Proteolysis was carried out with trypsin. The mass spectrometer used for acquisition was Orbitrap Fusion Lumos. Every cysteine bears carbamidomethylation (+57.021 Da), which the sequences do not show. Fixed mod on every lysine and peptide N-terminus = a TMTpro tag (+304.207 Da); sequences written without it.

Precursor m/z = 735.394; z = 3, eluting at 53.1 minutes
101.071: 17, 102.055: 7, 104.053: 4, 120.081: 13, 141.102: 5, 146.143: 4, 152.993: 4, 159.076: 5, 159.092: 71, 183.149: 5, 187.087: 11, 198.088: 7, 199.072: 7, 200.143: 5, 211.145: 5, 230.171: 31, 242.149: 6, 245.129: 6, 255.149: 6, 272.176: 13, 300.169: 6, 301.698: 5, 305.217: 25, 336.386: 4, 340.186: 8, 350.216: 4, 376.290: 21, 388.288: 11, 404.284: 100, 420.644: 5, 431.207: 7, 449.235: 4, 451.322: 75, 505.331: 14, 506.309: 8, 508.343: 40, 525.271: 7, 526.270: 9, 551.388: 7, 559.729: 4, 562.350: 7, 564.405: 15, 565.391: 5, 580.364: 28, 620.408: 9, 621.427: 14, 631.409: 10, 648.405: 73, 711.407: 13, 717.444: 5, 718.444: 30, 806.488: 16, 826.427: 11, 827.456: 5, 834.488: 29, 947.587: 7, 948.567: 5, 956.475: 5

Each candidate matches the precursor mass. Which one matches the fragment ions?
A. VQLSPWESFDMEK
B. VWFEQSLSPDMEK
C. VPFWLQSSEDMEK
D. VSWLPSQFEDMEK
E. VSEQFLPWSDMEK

Option C.

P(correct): 0.99
Peak identities:
101.071 → imm Q
102.055 → imm E
104.053 → imm M
120.081 → imm F
159.092 → imm W
242.149 → internal LQ
245.129 → internal PF
305.217 → cleaved tag
376.290 → a1
404.284 → b1
431.207 → internal PFW
451.322 → y1
562.350 → y2-H2O
580.364 → y2
620.408 → a3
648.405 → b3
711.407 → y3
806.488 → a4
826.427 → y4
834.488 → b4